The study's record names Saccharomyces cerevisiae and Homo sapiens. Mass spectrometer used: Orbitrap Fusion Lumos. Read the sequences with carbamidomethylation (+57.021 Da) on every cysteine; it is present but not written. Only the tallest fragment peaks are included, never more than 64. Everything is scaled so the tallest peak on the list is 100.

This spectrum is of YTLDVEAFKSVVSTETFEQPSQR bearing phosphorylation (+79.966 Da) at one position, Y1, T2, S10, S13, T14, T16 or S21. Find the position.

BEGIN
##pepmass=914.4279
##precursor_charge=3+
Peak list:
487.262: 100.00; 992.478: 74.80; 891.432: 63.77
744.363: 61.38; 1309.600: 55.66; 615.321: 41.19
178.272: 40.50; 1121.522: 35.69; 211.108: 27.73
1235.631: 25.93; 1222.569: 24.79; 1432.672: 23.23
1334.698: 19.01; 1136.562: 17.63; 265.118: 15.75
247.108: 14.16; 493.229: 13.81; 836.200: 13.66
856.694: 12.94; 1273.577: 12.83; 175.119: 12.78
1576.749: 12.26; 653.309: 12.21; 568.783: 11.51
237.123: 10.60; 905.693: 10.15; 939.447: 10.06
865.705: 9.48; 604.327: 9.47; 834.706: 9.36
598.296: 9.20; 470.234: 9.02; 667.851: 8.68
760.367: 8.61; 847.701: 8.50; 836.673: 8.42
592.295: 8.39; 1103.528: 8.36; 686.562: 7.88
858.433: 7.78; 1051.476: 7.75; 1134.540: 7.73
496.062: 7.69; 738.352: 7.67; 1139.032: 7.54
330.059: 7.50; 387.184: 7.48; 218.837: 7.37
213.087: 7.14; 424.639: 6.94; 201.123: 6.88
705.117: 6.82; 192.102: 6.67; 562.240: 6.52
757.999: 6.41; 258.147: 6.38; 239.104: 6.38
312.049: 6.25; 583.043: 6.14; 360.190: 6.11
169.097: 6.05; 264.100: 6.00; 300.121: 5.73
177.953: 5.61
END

Fits S10, not S13: y11 at 1309.600 and b12 at 1432.672. Checked against y10 at 1222.569, y11 at 1309.600 and b12 at 1432.672: S10 fits, no fit for T14. Ion evidence (y8 at 992.478, y9 at 1121.522 and y11 at 1309.600) fits S10, not T16. The site of modification is S10; the peptide is YTLDVEAFKS(+79.97)VVSTETFEQPSQR.

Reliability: very high, 99%
Peak assignments: y1 at 175.119, a2 at 237.123, b2-H2O at 247.108, b2 at 265.118, b3-H2O at 360.190, y4-NH3 at 470.234, y4 at 487.262, b4 at 493.229, b10-H3PO4++ at 568.783, b5 at 592.295, y5-NH3 at 598.296, y5 at 615.321, b12-H3PO4++ at 667.851, y6 at 744.363, y7 at 891.432, b8 at 939.447, y8 at 992.478, y9 at 1121.522, b10-H3PO4 at 1136.562, y10 at 1222.569, b11-H3PO4 at 1235.631, y11 at 1309.600, b12-H3PO4 at 1334.698, b12 at 1432.672, y14-H3PO4 at 1576.749